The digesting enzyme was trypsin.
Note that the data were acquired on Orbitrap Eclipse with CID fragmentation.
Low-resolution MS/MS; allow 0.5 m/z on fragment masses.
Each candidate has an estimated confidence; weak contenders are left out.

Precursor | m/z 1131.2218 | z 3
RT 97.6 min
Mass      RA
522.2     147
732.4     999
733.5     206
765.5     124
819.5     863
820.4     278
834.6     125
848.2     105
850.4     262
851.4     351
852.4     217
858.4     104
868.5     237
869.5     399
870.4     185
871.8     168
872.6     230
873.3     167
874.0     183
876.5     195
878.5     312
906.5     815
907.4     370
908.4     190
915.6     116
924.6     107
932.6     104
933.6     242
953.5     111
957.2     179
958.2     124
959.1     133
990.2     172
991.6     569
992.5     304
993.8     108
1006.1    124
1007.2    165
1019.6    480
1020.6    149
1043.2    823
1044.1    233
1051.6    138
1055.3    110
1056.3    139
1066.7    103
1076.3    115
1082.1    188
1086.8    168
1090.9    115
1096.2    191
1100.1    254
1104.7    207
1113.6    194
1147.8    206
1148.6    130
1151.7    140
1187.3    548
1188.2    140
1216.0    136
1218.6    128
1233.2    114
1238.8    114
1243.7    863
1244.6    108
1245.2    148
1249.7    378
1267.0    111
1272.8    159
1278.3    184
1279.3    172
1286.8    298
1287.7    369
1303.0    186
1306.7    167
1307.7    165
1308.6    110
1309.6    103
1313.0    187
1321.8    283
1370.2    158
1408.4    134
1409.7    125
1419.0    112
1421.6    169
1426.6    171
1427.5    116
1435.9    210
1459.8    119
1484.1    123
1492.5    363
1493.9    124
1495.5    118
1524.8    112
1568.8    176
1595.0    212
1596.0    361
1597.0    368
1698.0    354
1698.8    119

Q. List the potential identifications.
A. (+304.21)-GQQFLLEEGDFEDSNAC(+57.02)GALSSPILSFR
Match confidence: 99%
Alternatives: -

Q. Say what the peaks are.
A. 522.2 is y4; 732.4 is y6; 733.5 is y6 iso1; 765.5 is b4; 819.5 is y7; 820.4 is y7 iso1; 878.5 is b5; 906.5 is y8; 907.4 is y8 iso1; 991.6 is b6; 992.5 is b6 iso1; 1019.6 is y9; 1020.6 is y9 iso1; 1043.2 is b16^2; 1147.8 is y11; 1148.6 is y11 iso1; 1151.7 is b18^2; 1187.3 is b19^2; 1243.7 is b20^2; 1249.7 is b8; 1306.7 is b9; 1435.9 is b24^2; 1492.5 is b25^2; 1568.8 is b11

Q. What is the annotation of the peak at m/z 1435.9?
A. The peak at m/z 1435.9 is the ion b24^2, which here means the first 24 residues (GQQFLLEEGDFEDSNACGALSSPI), charge 2+.

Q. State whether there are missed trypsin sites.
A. No.

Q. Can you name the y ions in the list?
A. y4, y6, y7, y8, y9 and y11.